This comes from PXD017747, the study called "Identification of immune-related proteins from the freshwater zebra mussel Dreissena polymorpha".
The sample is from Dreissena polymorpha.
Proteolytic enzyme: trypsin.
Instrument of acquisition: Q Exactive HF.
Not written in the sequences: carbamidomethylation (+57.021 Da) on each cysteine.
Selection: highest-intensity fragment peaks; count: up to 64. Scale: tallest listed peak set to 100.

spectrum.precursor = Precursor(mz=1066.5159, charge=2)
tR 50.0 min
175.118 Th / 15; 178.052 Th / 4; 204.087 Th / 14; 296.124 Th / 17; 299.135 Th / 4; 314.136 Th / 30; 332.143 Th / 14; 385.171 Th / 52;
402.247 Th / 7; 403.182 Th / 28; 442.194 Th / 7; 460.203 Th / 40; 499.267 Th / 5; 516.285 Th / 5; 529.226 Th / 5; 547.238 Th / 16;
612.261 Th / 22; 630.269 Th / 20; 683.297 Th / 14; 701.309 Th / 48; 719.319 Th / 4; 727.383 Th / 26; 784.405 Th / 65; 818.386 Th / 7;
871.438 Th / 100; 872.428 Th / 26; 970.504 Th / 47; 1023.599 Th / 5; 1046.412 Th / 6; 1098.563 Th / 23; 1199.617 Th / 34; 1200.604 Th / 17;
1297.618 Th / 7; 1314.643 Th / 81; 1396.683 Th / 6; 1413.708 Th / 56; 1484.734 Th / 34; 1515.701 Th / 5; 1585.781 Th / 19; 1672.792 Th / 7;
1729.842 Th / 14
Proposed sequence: (ac)-TSTAGSTAVDTQVSGPNNGGIR
Certainty: 99%
Mods: acetylation on the N-terminus; Monoisotopic mass: 2131.0142 Da; Mass error: +1.5 ppm; Bonds covered: 16 of 21; Taxon: Dreissena polymorpha; Observed mass: 2131.017 Da; Stretches of unproven order: T1-T3, P16-N17, G19-I21
Matched peaks: y(1) = 175.118, b(3)-H2O = 314.136, b(3) = 332.143, b(4)-H2O = 385.171, y(4) = 402.247, b(4) = 403.182, b(5)-H2O = 442.194, b(5) = 460.203, y(5)-NH3 = 499.267, y(5) = 516.285, b(6)-H2O = 529.226, b(6) = 547.238, b(7)-H2O = 630.269, b(8)-H2O = 701.309, b(8) = 719.319, y(7) = 727.383, y(8) = 784.405, b(9) = 818.386, y(9) = 871.438, y(10) = 970.504, y(11) = 1098.563, y(12) = 1199.617, y(13)-NH3 = 1297.618, y(13) = 1314.643, y(14)-NH3 = 1396.683, y(14) = 1413.708, y(15) = 1484.734, y(16) = 1585.781, y(18) = 1729.842